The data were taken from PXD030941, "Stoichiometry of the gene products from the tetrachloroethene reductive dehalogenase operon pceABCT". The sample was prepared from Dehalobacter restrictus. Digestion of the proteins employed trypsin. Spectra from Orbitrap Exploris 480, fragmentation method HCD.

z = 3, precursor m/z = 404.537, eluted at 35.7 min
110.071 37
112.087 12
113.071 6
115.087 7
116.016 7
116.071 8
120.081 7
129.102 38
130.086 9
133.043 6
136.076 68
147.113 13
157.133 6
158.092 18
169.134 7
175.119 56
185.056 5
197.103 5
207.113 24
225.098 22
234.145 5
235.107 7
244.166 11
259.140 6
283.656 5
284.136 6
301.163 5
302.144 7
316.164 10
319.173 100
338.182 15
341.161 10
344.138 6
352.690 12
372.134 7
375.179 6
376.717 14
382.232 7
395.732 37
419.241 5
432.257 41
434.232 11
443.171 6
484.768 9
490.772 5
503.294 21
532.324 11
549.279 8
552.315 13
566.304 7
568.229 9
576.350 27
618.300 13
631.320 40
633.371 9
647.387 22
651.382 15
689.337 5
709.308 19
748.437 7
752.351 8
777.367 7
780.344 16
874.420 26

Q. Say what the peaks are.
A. {"y1": 175.119, "y3": 319.173, "y4": 432.257, "y5": 503.294, "y8": 777.367, "y9": 874.420, "b3": 338.182, "b6": 549.279, "b7": 709.308, "b8": 780.344, "y1-NH3": 158.092, "y3-H2O": 301.163, "y3-NH3": 302.144, "a8": 752.351, "internal PGGC[Carbamidomethyl]": 372.134, "internal PGGC[Carbamidomethyl]A": 443.171, "imm(H)": 110.071, "imm(R-NH3)": 112.087, "imm(C(cam))": 133.043}

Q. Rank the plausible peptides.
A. ISHPGGC[Carbamidomethyl]AIGSR - 99%

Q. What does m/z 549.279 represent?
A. The peak at m/z 549.279 is b6: the first 6 residues (ISHPGG), charge 1+.

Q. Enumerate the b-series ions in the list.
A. b3, b6, b7 and b8.

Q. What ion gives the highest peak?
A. At m/z 319.173 the ion is y3, which denotes the last 3 residues (GSR), charge 1+.

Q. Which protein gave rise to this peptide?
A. UDP-N-acetylglucosamine 1-carboxyvinyltransferase (murA, A0A857DKA5), residues 110 to 121.